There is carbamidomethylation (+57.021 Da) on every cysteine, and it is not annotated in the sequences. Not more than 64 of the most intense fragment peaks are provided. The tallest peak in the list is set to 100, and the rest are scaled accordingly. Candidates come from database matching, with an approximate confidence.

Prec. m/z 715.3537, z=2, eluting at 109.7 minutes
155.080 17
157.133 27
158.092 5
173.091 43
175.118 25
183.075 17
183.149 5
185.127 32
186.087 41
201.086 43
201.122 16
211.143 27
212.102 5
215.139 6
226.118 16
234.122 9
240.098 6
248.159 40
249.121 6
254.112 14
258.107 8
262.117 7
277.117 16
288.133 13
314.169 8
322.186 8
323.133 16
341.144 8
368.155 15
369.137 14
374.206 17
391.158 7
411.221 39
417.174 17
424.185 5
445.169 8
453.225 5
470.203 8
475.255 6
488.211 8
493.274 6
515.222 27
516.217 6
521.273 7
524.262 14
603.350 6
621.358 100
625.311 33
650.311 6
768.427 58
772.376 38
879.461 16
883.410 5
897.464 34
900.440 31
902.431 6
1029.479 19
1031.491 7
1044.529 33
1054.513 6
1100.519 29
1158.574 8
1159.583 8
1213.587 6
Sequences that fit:
  EAANFEFPLYTK | confident, 99%
Mods: none | Formula: C68H96N14O20 | Calculated monoisotopic mass: 1428.6925 Da | Mass error: +0.2 ppm | Precursor neutral mass: 1428.693 Da | Order not shown by the fragments: E1-A2, P8-L9, T11-K12
Fragment matches: 158.092 AN-28 internal | 173.091 a2 | 183.075 b2-18 | 183.149 PL-28 internal | 186.087 AN internal | 201.086 b2 | 211.143 PL internal | 234.122 NF-28 internal | 248.159 y2 | 249.121 FE-28 internal | 254.112 b3-18 | 262.117 NF internal | 277.117 FE internal | 368.155 b4-18 | 369.137 b4-17 | 374.206 PLY internal | 391.158 NFE internal | 411.221 y3 | 424.185 FEF internal | 475.255 PLYT internal | 515.222 b5-18 | 521.273 FPLY internal | 603.350 y5-18 | 621.358 y5 | 768.427 y6 | 879.461 y7-18 | 897.464 y7 | 1044.529 y8 | 1158.574 y9 | 1159.583 y9 M+1

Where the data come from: Digestion: trypsin. The instrument in this experiment was Q Exactive.